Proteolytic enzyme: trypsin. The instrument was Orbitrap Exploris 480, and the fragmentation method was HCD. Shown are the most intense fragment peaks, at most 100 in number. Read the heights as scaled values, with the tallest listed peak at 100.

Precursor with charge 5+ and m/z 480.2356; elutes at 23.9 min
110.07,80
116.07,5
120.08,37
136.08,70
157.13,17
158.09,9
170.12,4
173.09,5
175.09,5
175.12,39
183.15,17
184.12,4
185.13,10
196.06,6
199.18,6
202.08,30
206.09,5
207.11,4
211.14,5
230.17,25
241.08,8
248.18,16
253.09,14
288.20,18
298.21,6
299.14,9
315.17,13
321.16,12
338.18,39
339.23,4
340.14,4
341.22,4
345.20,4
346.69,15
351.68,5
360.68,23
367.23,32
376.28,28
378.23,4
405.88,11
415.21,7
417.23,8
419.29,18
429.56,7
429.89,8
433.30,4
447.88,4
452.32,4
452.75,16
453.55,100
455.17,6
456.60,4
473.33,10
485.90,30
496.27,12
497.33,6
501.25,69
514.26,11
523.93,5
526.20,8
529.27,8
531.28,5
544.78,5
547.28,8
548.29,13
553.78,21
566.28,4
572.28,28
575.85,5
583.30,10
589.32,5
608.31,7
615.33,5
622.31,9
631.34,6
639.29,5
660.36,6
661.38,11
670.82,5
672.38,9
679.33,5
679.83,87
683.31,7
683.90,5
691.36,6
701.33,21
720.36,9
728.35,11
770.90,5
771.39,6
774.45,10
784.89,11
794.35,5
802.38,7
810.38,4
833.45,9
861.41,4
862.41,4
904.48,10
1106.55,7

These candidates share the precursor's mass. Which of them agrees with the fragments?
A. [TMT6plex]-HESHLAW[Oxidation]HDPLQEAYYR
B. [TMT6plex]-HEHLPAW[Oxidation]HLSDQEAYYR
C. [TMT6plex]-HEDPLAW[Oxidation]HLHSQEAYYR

A, namely [TMT6plex]-HESHLAW[Oxidation]HDPLQEAYYR.

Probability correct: 90%
Fragment matches: 175.12: y1 | 338.18: y2 | 501.25: y3 | 572.28: y4 | 701.33: y5 | 367.23: b1 | 184.12: b1^2 | 496.27: b2 | 583.30: b3 | 720.36: b4 | 360.68: b4^2 | 833.45: b5 | 417.23: b5^2 | 904.48: b6 | 452.75: b6^2 | 1106.55: b7 | 553.78: b7^2 | 622.31: b8^2 | 415.21: b8^3 | 679.83: b9^2 | 453.55: b9^3 | 728.35: b10^2 | 485.90: b10^3 | 784.89: b11^2 | 566.28: b12^3 | 158.09: y1-NH3 | 321.16: y2-NH3 | 683.31: y5-H2O | 351.68: b4-H2O^2 | 544.78: b7-H2O^2 | 670.82: b9-H2O^2 | 339.23: a1 | 157.13: internal-LA-CO | 183.15: internal-PL-CO | 185.13: internal-LA | 211.14: internal-PL | 253.09: internal-HD | 340.14: internal-W[Oxidation]H | 455.17: internal-W[Oxidation]HD | 526.20: internal-AW[Oxidation]HD | 110.07: immonium H | 136.08: immonium Y | 230.17: intact tag